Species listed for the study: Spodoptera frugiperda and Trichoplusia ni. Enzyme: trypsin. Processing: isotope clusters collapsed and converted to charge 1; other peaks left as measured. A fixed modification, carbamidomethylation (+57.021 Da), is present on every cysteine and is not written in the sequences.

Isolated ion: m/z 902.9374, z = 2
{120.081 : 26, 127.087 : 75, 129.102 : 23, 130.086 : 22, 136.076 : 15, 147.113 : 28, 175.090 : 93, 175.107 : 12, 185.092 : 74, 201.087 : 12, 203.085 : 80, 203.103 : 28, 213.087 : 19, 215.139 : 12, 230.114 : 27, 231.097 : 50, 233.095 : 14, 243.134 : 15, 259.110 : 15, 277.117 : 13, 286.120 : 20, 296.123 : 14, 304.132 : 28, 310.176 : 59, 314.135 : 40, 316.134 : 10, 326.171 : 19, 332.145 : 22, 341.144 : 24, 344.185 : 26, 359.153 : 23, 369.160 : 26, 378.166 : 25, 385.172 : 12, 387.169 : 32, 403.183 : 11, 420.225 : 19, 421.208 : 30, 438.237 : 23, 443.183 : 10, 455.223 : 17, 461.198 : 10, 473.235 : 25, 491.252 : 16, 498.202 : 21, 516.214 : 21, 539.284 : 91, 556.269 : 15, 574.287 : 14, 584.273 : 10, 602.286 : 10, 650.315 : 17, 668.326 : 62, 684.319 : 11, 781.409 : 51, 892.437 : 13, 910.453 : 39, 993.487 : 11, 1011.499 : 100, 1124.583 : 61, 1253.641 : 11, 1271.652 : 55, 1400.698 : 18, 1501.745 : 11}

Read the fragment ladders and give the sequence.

Precursor m/z = 902.9374, charge = 2+, neutral mass = 1803.860 Da.

y ladder, read from the C-terminal end, beginning with water plus a proton (19.018):
y1 147.113: +128.095 = K
y2 310.176: +163.063 = Y
y3 438.237: +128.061 = Q
y4 539.284: +101.047 = T
y5 668.326: +129.042 = E
y6 781.409: +113.083 = L/I
y7 910.453: +129.044 = E
y8 1011.499: +101.046 = T
y9 1124.583: +113.084 = L/I
y10 1271.652: +147.069 = F
y11 1400.698: +129.046 = E
y12 1501.745: +101.047 = T
From the final y ion to the full peptide (MH+): 303.12 = possibly M(+15.99) + R (order not shown)

b series read N-terminus first; origin at a proton (1.007):
b2 203.085: +202.078 = possibly A + M, or D + S, or T + T (order not shown)
b3 304.132: +101.047 = T

These steps get as far as [gap 202.078]TTEFLTELETQYK, leaving the gaps open. Each L may be isoleucine.

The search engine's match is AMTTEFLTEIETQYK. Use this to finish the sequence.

AM weighs 202.078, for the gap of 202.078.
Whole peptide: calculated 1803.860 Da, measured 1803.860.

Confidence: firm, 99%
Peak annotations:
- y1, 147.113
- y2, 310.176
- y3, 438.237
- y4, 539.284
- y5, 668.326
- y6, 781.409
- y7, 910.453
- y8, 1011.499
- y9, 1124.583
- y10, 1271.652
- y11, 1400.698
- y12, 1501.745
- b2, 203.085
- b3, 304.132
- y1-H2O, 129.102
- y1-NH3, 130.086
- y3-H2O, 420.225
- y3-NH3, 421.208
- y5-H2O, 650.315
- y7-H2O, 892.437
- y8-H2O, 993.487
- y10-H2O, 1253.641
- b3-H2O, 286.120
- b4-H2O, 387.169
- b5-H2O, 516.214
- a2, 175.090
- int(TT-CO), 175.107
- int(TT-H2O), 185.092
- int(TT), 203.103
- int(TE-H2O), 213.087
- int(LT), 215.139
- int(TQ), 230.114
- int(TE), 231.097
- int(MT), 233.095
- int(EI), 243.134
- int(EF-H2O), 259.110
- int(EF), 277.117
- int(TTE-H2O), 314.135
- int(LTE-H2O), 326.171
- int(TTE), 332.145
- int(LTE), 344.185
- int(TEF), 378.166
- int(TEFL), 491.252
- immonium F, 120.081
- immonium Y, 136.076